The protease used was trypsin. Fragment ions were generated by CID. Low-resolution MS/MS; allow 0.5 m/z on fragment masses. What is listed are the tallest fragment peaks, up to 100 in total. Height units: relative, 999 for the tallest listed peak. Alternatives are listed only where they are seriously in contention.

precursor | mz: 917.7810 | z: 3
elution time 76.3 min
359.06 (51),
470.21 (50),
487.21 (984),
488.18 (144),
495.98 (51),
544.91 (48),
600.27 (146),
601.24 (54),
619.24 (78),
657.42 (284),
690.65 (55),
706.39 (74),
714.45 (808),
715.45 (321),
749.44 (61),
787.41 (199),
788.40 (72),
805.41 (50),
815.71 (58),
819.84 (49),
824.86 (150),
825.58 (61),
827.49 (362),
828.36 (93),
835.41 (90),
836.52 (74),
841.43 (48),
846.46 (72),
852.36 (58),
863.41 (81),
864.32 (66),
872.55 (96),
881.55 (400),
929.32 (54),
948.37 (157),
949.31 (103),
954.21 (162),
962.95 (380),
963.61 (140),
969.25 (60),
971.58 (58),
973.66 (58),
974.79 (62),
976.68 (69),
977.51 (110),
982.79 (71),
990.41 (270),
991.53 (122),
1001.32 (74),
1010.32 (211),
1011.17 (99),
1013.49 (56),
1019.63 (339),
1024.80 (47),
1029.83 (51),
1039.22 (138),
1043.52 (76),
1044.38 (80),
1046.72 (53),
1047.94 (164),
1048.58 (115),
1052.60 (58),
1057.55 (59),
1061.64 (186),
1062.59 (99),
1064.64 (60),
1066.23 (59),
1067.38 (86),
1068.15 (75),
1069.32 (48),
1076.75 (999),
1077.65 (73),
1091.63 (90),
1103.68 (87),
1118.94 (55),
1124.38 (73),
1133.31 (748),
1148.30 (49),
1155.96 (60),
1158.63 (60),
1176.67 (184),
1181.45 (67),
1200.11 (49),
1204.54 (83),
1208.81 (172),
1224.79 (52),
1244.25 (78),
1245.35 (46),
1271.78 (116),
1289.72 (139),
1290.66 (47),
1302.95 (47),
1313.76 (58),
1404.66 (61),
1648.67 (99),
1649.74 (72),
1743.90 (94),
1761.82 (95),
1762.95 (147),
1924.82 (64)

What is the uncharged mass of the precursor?
Multiplying (m/z − 1.00728) by 3 gives a neutral mass of 2750.321 Da.

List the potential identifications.
- YTAPGESEILDLDDELYLGGLPENK, 0.99

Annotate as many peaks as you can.
y4+: 487.21
y5+ +L: 600.27
y6+ +G: 657.42
y7+ +G: 714.45
y8+ +L: 827.49
y9+ +Y: 990.41
y9++: 495.98
y10+ +L: 1103.68
y19++: 1067.38
y22++ +PGE: 1208.81
y23++ +A: 1244.25
b6+: 619.24
b7+ +S: 706.39
b8+ +E: 835.41
b9+ +I: 948.37
b10+ +L: 1061.64
b11+ +D: 1176.67
b12+ +L: 1289.72
b13+ +D: 1404.66
b15+ +DE: 1648.67
b15++: 824.86
b16+ +L: 1761.82
b16++: 881.55
b17+ +Y: 1924.82
b17++: 962.95
b18++ +L: 1019.63
b19++ +G: 1047.94
b20++ +G: 1076.75
b21++ +L: 1133.31
y4-NH3+: 470.21
b10-H2O+: 1043.52
b11-H2O+: 1158.63
b16-H2O+: 1743.90
b16-H2O++: 872.55
b17-H2O++: 954.21
b19-H2O++: 1039.22
y4+ 13C: 488.18
y7+ 13C: 715.45
y8+ 13C: 828.36
b9+ 13C: 949.31
y9+ 13C: 991.53
b10+ 13C: 1062.59
b12+ 13C: 1290.66
b15+ 13C: 1649.74

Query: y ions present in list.
y4, y5, y6, y7, y8, y9, y10, y19, y22 and y23.